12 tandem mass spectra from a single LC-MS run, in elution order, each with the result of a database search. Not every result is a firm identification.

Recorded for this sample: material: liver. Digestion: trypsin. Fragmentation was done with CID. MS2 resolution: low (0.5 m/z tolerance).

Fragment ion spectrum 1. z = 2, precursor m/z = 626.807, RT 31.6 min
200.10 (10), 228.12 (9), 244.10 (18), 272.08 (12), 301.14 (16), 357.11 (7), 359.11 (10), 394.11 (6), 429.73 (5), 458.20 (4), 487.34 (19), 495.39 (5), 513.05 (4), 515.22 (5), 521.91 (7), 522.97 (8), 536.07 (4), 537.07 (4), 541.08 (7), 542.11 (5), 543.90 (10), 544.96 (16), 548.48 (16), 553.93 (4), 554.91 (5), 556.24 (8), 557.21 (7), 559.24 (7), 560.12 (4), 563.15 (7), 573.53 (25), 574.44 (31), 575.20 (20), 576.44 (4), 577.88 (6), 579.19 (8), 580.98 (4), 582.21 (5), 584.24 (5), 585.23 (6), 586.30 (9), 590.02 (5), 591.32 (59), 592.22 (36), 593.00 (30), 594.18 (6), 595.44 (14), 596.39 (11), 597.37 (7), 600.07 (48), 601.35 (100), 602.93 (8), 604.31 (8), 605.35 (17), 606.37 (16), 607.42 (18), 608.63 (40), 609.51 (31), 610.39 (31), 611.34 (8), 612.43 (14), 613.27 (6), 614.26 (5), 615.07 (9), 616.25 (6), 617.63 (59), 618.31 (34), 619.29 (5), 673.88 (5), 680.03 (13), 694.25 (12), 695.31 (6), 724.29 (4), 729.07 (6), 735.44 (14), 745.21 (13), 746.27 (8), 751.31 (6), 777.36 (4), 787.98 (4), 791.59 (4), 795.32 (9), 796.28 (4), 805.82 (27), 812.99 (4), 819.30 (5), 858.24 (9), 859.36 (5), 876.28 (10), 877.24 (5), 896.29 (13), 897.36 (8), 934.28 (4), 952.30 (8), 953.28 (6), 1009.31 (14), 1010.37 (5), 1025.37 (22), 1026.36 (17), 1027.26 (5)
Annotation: [(200.10, "a2"), (228.12, "b2"), (244.10, "y2"), (357.11, "b3"), (359.11, "y3"), (458.20, "b4"), (541.08, "b5-H2O"), (559.24, "b5"), (617.63, "precursor-H2O²⁺"), (694.25, "y6"), (695.31, "y6 iso1"), (777.36, "y7-H2O"), (795.32, "y7"), (796.28, "y7 iso1"), (876.28, "b8-H2O"), (877.24, "b8-H2O iso1"), (896.29, "y8"), (897.36, "y8 iso1"), (1009.31, "b9"), (1010.37, "b9 iso1"), (1025.37, "y9"), (1026.36, "y9 iso1")]
Best match: [Carbamidomethyl]-GLETTATYDPK
Probability correct: 65%
Lower-ranked matches: another sequence or form (35%)
Neutral mass: 1251.599 Da

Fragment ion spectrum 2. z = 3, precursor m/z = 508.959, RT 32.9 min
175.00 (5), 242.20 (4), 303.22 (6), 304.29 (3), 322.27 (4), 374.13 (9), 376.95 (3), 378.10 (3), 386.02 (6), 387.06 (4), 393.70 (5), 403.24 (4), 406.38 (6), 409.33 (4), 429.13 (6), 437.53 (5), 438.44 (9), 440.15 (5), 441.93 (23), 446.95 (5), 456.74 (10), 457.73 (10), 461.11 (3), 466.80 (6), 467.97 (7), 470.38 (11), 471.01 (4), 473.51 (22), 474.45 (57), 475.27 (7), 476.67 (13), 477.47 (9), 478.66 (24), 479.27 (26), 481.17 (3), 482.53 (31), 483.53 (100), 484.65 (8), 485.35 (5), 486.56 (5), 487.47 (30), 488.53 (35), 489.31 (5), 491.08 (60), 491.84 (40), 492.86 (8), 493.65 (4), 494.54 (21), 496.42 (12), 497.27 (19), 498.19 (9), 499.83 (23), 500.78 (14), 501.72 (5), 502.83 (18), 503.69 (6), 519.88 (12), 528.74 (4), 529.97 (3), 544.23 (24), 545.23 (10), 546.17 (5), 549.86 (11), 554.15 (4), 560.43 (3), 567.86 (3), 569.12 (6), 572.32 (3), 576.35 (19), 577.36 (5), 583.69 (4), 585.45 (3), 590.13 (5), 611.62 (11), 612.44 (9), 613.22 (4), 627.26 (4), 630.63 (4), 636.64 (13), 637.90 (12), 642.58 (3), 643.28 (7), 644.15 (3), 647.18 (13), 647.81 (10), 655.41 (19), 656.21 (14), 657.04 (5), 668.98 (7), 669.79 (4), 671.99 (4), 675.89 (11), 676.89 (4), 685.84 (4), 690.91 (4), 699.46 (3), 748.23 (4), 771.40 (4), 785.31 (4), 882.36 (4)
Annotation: none
Best match: no reliable match
Neutral mass: 1523.855 Da

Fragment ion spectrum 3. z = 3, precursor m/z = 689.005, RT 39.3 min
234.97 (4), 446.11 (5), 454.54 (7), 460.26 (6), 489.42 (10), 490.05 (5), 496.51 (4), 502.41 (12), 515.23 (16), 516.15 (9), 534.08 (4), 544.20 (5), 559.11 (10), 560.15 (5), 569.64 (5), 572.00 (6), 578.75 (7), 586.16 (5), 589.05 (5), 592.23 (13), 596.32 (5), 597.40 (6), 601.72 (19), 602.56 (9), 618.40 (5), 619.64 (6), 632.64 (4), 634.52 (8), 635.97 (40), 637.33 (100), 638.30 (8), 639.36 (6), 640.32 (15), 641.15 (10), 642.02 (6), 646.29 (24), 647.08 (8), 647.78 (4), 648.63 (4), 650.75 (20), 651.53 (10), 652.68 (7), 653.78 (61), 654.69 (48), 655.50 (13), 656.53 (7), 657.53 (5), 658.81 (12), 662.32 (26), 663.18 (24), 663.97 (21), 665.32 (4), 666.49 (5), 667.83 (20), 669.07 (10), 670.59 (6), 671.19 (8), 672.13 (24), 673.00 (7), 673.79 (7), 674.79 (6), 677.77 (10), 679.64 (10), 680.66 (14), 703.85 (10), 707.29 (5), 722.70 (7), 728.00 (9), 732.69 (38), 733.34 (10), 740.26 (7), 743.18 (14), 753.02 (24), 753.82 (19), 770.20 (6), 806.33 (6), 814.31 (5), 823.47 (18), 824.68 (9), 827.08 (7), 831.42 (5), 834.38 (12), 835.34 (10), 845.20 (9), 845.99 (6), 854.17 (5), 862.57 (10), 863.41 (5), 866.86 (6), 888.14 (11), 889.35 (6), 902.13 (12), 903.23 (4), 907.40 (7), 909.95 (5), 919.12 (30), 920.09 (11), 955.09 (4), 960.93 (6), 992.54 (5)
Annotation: none
Best match: none found
Neutral mass: 2063.993 Da

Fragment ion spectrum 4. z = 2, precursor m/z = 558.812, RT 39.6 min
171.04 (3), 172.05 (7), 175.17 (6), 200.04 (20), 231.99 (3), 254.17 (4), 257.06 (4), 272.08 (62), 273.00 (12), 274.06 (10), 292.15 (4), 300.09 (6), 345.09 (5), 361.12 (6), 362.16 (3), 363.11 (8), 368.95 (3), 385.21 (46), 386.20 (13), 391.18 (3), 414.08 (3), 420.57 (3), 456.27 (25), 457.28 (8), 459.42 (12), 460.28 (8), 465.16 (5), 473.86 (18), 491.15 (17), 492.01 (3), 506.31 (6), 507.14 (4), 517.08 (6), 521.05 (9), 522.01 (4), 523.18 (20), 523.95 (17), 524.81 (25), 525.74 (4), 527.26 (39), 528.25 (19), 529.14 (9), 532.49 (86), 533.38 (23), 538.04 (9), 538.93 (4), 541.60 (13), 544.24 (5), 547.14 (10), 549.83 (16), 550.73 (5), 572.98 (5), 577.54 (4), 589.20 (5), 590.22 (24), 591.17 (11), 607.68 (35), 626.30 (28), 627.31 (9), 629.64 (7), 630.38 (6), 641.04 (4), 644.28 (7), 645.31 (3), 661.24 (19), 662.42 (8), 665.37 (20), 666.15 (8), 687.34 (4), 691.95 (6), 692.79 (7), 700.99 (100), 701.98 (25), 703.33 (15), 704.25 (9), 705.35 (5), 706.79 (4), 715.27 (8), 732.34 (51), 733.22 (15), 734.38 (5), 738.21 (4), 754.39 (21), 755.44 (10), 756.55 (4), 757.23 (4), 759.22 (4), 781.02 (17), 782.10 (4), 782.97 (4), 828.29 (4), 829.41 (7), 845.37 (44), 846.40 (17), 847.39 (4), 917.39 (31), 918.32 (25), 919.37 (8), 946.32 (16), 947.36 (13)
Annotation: [(172.05, "a2"), (175.17, "y1"), (200.04, "b2"), (254.17, "y2-H2O"), (272.08, "y2"), (345.09, "b3-H2O"), (363.11, "b3"), (385.21, "y3"), (386.20, "y3 iso1"), (456.27, "y4"), (457.28, "y4 iso1"), (459.42, "y8²⁺"), (491.15, "b4"), (492.01, "b4 iso1"), (527.26, "y5"), (549.83, "precursor-H2O²⁺"), (590.22, "b5"), (591.17, "b5 iso1"), (626.30, "y6"), (627.31, "y6 iso1"), (644.28, "b6-NH3"), (645.31, "b6-NH3 iso1"), (661.24, "b6"), (662.42, "b6 iso1"), (715.27, "b7-NH3"), (732.34, "b7"), (733.22, "b7 iso1"), (754.39, "y7"), (755.44, "y7 iso1"), (828.29, "b8-NH3"), (845.37, "b8"), (846.40, "b8 iso1"), (917.39, "y8")]
Best match: [Carbamidomethyl]-AAYQVAALPR
Probability correct: 60%
Lower-ranked matches: another sequence or form (40%)
Neutral mass: 1115.609 Da

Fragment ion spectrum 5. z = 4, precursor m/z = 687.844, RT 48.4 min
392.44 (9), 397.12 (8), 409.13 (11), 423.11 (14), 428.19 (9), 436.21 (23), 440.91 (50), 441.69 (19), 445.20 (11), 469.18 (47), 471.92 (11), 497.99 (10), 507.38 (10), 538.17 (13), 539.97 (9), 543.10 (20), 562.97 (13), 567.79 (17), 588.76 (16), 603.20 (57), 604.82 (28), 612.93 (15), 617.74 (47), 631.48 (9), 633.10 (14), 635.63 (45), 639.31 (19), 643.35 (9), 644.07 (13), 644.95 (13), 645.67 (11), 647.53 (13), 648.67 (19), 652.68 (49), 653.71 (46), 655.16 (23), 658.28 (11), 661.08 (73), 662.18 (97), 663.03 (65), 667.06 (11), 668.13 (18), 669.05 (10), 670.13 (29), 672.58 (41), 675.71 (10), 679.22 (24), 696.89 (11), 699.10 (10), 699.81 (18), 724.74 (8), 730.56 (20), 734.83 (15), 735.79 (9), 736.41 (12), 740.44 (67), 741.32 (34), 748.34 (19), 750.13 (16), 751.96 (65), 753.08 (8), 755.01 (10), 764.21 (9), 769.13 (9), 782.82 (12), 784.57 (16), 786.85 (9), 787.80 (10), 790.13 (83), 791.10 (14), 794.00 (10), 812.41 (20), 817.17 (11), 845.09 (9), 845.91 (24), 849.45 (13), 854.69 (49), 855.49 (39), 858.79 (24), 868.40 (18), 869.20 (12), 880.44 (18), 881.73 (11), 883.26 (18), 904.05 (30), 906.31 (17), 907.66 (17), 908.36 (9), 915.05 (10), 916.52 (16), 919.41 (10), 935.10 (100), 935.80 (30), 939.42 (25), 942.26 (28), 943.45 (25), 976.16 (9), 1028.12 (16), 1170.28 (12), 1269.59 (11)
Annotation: [(428.19, "b3"), (440.91, "y7²⁺"), (471.92, "b8²⁺"), (603.20, "y15³⁺"), (635.63, "b11²⁺"), (655.16, "y5"), (696.89, "y11²⁺"), (740.44, "y12²⁺"), (790.13, "y13²⁺"), (854.69, "y14²⁺"), (880.44, "y7"), (904.05, "y15²⁺"), (935.10, "b16²⁺"), (939.42, "y16²⁺"), (1269.59, "b11")]
Best match: [Carbamidomethyl]-KEIDQEAAVEVSQLRDPQHDLDR
Probability correct: 30%
Lower-ranked matches: KE[Carbamidomethyl]IDQEAAVEVSQLRDPQHDLDR (10%); K[Carbamidomethyl]EIDQEAAVEVSQLRDPQHDLDR (10%); KEID[Carbamidomethyl]QEAAVEVSQLRDPQHDLDR (5%); another sequence or form (45%)
Too few site-determining ions to place the modification firmly.
Neutral mass: 2747.347 Da

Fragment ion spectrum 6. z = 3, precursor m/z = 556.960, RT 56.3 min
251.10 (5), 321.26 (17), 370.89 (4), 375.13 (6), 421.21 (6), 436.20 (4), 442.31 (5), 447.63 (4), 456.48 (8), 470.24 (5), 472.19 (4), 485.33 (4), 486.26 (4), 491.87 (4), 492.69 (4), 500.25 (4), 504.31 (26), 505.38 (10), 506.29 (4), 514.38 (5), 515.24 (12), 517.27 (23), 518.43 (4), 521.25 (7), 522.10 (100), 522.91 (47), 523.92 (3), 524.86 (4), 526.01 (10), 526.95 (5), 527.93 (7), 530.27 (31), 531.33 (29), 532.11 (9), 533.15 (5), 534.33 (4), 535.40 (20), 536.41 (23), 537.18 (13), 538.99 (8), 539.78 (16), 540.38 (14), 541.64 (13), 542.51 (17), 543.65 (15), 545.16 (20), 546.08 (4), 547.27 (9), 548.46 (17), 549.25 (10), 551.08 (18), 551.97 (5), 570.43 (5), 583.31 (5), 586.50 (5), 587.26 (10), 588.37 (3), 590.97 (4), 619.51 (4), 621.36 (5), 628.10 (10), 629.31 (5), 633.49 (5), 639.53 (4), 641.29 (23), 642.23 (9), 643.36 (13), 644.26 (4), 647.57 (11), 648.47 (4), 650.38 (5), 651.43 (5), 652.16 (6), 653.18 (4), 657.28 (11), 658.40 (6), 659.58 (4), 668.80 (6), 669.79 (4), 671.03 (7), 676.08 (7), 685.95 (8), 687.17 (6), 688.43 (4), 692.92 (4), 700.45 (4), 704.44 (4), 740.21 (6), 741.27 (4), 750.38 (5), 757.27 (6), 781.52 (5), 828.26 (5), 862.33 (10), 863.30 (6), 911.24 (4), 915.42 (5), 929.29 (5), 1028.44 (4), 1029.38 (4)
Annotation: [(321.26, "y5²⁺"), (456.48, "b9-H2O²⁺ or y8²⁺"), (472.19, "b4"), (504.31, "y4"), (505.38, "y4 iso1"), (515.24, "b10²⁺"), (522.10, "y14-H2O³⁺"), (541.64, "y10²⁺"), (551.08, "precursor-H2O³⁺"), (587.26, "b5"), (588.37, "b5 iso1"), (641.29, "y5"), (642.23, "y5 iso1"), (657.28, "y12²⁺"), (700.45, "b6"), (1028.44, "b10"), (1029.38, "b10 iso1")]
Best match: SLRN[Deamidated]DIGATVHELSR
Probability correct: 95%
Modifications: deamidation on N4; Bonds covered: 6 of 14; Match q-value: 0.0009; Neutral mass: 1667.858 Da

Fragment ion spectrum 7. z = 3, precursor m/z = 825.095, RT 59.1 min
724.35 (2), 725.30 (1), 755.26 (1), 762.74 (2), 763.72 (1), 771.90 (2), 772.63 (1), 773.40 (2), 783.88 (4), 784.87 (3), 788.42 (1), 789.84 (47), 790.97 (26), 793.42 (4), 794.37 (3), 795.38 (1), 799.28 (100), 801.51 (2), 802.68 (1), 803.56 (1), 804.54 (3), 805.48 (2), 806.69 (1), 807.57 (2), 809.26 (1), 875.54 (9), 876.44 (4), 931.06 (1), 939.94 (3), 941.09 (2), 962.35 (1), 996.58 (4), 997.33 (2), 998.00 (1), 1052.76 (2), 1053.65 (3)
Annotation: [(875.54, "y16²⁺"), (996.58, "y18²⁺")]
Best match: APTVILEPAGGC[Carbamidomethyl]LC[Carbamidomethyl]DQPVHIAVR
Probability correct: 90%
Modifications: carbamidomethylation on C12 and carbamidomethylation on C14; Bonds covered: 2 of 22; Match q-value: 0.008; Neutral mass: 2472.263 Da

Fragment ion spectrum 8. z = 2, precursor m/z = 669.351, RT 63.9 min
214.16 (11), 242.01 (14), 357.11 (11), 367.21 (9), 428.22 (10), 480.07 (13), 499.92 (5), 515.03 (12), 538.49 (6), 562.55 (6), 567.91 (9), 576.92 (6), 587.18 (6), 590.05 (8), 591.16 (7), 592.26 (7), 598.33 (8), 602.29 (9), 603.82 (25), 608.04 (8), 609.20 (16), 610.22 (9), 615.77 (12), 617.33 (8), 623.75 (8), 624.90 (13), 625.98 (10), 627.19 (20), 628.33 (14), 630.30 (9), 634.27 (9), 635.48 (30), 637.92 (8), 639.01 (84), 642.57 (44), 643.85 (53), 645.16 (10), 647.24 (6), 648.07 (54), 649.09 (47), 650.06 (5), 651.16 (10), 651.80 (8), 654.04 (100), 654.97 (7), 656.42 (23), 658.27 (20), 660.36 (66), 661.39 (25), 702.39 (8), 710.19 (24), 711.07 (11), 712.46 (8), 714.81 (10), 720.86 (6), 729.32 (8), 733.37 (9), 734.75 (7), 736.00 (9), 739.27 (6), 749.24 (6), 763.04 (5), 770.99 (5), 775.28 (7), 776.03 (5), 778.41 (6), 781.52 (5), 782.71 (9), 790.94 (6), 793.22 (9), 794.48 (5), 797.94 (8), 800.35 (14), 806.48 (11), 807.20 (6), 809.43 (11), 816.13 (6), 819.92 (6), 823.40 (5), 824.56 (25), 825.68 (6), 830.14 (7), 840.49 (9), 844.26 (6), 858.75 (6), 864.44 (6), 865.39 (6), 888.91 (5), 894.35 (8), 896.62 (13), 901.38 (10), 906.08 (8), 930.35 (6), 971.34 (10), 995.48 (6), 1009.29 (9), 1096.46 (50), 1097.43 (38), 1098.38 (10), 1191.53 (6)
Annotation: [(214.16, "a2"), (242.01, "b2"), (367.21, "y3"), (480.07, "y4"), (515.03, "b5"), (609.20, "y5"), (660.36, "precursor-H2O²⁺"), (710.19, "y6"), (711.07, "y6 iso1"), (729.32, "b7"), (823.40, "y7"), (894.35, "y8"), (971.34, "b9"), (1009.29, "y9"), (1096.46, "y10"), (1097.43, "y10 iso1")]
Best match: [Carbamidomethyl]-ALSDALTELGYK
Probability correct: 65%
Lower-ranked matches: another sequence or form (35%)
Neutral mass: 1336.687 Da

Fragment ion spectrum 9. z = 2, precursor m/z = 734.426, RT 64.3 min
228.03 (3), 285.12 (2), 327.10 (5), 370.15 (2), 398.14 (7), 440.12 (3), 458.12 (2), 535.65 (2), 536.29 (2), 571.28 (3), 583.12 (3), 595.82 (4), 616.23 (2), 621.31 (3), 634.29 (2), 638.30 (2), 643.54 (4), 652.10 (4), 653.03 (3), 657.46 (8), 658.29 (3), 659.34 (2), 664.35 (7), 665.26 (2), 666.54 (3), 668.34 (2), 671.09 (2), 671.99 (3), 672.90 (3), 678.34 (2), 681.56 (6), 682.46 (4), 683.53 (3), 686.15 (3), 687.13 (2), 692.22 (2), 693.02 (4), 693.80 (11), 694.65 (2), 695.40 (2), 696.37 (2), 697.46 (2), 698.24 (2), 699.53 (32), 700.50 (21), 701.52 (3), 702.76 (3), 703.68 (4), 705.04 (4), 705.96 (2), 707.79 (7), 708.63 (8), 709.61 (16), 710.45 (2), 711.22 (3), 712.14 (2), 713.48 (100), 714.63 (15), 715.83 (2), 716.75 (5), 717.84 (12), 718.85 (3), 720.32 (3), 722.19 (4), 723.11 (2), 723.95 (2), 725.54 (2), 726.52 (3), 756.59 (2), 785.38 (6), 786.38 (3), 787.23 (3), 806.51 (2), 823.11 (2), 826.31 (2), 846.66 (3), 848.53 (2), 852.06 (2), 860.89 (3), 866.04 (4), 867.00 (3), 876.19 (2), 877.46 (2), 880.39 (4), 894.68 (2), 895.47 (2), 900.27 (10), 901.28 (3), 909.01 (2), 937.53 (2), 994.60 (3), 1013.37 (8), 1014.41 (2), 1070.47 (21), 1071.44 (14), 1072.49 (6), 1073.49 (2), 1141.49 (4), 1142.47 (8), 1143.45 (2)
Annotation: [(228.03, "b2"), (327.10, "b3"), (398.14, "b4"), (664.35, "b7-NH3"), (665.26, "b7-NH3 iso1"), (1070.47, "y9"), (1071.44, "y9 iso1"), (1141.49, "y10")]
Best match: LNVAPVSDIIE[Carbamidomethyl]IK
Probability correct: 20%
Lower-ranked matches: LNVAPVSD[Carbamidomethyl]IIEIK (5%); another sequence or form (75%)
Too few site-determining ions to place the modification firmly.
Neutral mass: 1466.837 Da

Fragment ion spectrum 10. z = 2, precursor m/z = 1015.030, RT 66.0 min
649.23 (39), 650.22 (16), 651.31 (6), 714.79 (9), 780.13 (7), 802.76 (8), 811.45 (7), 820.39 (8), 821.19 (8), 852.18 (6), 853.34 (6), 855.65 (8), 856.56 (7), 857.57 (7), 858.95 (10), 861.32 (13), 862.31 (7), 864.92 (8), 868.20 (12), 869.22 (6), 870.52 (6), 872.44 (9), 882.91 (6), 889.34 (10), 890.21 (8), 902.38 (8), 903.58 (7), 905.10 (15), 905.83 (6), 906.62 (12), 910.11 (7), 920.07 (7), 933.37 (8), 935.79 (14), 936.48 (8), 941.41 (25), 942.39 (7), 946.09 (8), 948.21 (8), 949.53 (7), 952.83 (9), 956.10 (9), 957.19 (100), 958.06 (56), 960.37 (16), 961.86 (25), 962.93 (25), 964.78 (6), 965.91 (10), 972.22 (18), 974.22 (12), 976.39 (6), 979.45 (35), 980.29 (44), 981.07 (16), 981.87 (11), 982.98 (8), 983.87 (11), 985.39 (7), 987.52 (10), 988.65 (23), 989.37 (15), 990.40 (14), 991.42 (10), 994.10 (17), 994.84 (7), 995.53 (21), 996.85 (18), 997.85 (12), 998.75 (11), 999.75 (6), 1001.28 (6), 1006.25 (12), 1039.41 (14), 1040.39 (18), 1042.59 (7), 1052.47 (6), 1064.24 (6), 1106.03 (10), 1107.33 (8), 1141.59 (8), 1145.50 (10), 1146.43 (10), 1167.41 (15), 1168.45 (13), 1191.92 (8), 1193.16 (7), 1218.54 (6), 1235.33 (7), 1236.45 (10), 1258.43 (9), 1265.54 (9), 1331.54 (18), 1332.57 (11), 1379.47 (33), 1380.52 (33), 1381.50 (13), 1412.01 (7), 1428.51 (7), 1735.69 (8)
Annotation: [(649.23, "y6"), (650.22, "y6 iso1"), (714.79, "y13²⁺"), (861.32, "y8"), (862.31, "y8 iso1"), (957.19, "y18²⁺"), (989.37, "y9"), (1039.41, "b10"), (1145.50, "y10"), (1167.41, "b11"), (1168.45, "b11 iso1"), (1258.43, "y11"), (1379.47, "b13"), (1380.52, "b13 iso1")]
Best match: DGLNAEGLLRQPDAGNIFK with an M+1 precursor
Probability correct: 99%
Modifications: none; Bonds covered: 7 of 18; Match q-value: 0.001; Neutral mass: 2028.045 Da (M+1 peak)

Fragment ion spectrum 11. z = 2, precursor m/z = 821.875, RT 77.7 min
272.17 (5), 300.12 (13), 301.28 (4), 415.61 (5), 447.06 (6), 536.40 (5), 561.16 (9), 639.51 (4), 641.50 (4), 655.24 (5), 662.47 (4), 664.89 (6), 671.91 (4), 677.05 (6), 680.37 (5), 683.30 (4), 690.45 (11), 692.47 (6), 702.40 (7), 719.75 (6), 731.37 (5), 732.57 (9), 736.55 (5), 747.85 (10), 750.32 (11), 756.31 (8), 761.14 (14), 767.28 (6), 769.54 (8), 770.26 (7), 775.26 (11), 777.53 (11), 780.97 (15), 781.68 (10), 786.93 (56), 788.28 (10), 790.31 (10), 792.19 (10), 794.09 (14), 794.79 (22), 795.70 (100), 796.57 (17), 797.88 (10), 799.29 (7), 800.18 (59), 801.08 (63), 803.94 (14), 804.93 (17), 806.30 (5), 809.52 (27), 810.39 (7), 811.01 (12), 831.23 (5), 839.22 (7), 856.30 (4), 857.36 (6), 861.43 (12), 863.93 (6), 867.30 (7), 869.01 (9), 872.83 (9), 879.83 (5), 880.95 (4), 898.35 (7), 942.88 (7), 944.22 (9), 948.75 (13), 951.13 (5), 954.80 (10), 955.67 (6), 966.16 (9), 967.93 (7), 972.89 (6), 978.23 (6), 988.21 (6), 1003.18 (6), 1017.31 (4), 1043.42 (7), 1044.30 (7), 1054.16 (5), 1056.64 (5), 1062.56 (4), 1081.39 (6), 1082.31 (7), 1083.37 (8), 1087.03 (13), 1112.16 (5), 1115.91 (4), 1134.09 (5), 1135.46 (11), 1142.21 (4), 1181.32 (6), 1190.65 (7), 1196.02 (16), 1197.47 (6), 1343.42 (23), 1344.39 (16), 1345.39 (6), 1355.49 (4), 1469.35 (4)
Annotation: [(272.17, "a2"), (300.12, "b2"), (447.06, "b3"), (561.16, "y4"), (690.45, "y5"), (806.30, "b6-H2O"), (1081.39, "y8"), (1082.31, "b8"), (1343.42, "y10"), (1344.39, "y10 iso1"), (1355.49, "b10")]
Best match: [Carbamidomethyl]-IEFDDFEEC[Carbamidomethyl]LLR
Probability correct: 35%
Lower-ranked matches: another sequence or form (65%)
Neutral mass: 1641.735 Da

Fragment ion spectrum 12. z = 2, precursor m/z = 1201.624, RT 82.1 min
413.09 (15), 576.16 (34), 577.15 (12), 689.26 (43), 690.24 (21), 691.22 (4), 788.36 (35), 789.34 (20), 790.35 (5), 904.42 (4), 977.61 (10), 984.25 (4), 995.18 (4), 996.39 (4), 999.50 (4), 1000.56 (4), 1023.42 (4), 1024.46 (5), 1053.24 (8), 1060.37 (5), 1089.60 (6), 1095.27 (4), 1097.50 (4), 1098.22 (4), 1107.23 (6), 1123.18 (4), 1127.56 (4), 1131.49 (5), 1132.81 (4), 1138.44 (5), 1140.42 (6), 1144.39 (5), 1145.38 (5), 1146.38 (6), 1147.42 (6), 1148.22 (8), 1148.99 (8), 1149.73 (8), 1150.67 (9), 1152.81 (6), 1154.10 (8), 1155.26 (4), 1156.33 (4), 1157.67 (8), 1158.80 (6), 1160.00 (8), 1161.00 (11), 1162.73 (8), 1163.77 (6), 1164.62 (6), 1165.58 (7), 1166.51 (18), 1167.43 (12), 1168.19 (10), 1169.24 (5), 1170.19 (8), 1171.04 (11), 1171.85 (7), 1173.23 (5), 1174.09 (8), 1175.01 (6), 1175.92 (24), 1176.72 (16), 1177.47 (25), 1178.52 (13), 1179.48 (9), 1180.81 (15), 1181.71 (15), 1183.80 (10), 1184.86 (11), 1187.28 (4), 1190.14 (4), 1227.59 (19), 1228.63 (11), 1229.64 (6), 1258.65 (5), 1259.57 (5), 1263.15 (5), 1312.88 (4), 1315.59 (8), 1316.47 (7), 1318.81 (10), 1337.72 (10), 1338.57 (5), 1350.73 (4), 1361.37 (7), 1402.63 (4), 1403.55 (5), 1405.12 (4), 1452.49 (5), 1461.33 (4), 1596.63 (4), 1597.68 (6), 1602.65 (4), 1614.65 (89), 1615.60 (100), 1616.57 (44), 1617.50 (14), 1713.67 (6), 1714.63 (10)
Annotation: [(413.09, "b3"), (576.16, "b4"), (577.15, "b4 iso1"), (689.26, "b5"), (690.24, "b5 iso1"), (788.36, "b6"), (789.34, "b6 iso1"), (904.42, "y8"), (1000.56, "b8"), (1258.65, "y11"), (1259.57, "y11 iso1"), (1315.59, "y12"), (1316.47, "y12 iso1"), (1402.63, "y13"), (1596.63, "y15-H2O"), (1597.68, "y15-NH3"), (1614.65, "y15"), (1615.60, "y15 iso1"), (1713.67, "y16")]
Best match: [Carbamidomethyl]-IIEYLVPDSGPEQSLLDTSLR
Probability correct: 40%
Lower-ranked matches: another sequence or form (60%)
Neutral mass: 2401.233 Da